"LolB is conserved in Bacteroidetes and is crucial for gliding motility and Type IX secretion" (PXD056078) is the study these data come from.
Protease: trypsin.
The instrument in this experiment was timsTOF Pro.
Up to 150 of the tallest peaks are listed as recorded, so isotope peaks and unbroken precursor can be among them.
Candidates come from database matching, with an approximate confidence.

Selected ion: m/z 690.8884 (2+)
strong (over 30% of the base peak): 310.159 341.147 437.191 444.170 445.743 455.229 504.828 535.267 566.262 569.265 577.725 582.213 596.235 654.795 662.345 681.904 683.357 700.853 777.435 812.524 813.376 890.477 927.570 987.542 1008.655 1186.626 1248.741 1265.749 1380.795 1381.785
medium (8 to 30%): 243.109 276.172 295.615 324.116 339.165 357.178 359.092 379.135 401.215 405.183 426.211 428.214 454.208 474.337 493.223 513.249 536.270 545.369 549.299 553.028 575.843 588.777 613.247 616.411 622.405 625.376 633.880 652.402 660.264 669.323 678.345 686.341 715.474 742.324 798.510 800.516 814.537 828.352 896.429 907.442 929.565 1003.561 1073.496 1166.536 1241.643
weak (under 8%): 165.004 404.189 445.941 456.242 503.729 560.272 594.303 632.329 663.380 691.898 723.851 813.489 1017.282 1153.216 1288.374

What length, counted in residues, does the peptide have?
Length: 13 residues.

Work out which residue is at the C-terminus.
Lysine [K].

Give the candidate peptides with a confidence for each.
DPQIDPVAALTLK (near certain)

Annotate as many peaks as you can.
y12 = 1265.75, y9 = 927.57, y8 = 812.52, b5 = 569.27, b3 = 341.15, y12-NH3 = 1248.74, y7 = 715.47, b9 = 907.44, b3-NH3 = 324.12, y11-H2O++ = 575.84, y4 = 474.34, y6 = 616.41, int QID = 357.18, y5 = 545.37